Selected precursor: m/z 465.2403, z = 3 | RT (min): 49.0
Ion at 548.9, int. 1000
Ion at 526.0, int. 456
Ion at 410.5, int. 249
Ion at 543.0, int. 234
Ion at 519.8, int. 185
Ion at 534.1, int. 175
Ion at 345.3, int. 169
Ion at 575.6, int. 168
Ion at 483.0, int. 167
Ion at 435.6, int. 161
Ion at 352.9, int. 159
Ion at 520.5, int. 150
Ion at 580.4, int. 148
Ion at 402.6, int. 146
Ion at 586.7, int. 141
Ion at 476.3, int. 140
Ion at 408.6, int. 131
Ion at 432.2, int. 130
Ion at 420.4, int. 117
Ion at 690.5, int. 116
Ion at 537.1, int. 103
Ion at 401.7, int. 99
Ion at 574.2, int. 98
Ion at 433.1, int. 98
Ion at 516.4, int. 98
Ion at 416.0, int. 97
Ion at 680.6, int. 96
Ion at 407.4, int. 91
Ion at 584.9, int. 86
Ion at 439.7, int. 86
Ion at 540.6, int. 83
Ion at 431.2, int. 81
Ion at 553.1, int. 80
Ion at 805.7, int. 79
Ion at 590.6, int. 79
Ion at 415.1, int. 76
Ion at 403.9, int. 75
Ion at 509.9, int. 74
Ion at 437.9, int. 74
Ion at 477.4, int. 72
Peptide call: PQIHLDDETVAR (prob. 98%)
Modified residues: none
Formula: C59H96N18O21
Monoisotopic mass: 1392.6997 Da
Precursor error: -0.5 ppm
From protein: Uncharacterized protein (JK351_01935, A0A8T5BW27)
Species: Haloferax volcanii
Measured neutral mass: 1392.699 Da
Identified fragments: {"345.3": "y3", "352.9": "b6^2 or y9^3", "410.5": "b7^2", "476.3": "b4", "584.9": "y10^2", "690.5": "y6", "805.7": "y7"}

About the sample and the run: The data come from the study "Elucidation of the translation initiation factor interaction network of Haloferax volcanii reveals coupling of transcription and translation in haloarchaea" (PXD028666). The sample was obtained from Haloferax volcanii. Sample conditions: material: cytoplasmic extract, nickel affinity eluate; extract: His6-tag co-affinity isolation, tryptic digest. The proteins underwent trypsin digestion. Spectra were recorded on LTQ Orbitrap Velos using CID fragmentation. Fragments were measured at unit resolution, so match them within 0.5 m/z.